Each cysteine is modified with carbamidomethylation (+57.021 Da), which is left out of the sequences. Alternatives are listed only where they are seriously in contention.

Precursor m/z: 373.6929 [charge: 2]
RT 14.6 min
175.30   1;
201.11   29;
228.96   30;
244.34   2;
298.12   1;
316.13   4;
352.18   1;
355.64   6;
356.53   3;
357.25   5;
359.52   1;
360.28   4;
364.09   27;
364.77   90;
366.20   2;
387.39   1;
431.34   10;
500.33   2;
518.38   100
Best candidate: DLSANAR (99%)
Formula: C29H51N11O12 | Calculated mass: 745.3719 Da | Precursor error: -0.8 ppm | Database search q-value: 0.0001 | Observed mass: 745.371 Da | Residues the ladder does not order: D1-L2, N5-R7
Assigned peaks: 201.11 (a2) | 228.96 (b2) | 360.28 (y3) | 364.77 (parent-H2O^2+) | 431.34 (y4) | 518.38 (y5)

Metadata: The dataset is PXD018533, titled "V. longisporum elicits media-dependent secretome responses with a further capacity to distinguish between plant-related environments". Sample source (organism): Verticillium longisporum. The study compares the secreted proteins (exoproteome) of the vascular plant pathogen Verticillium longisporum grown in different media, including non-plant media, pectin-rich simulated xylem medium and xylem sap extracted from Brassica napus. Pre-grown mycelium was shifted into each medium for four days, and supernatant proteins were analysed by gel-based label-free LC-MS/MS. Recorded for this sample: strain: Vl43; material: culture supernatant (exoproteome); medium: simulated xylem medium; time: 4 days in test medium after 4 days pre-culture. Enzyme used for proteolysis: trypsin. Instrument: LTQ Orbitrap Velos, CID. Fragments were measured at unit resolution, so match them within 0.5 m/z.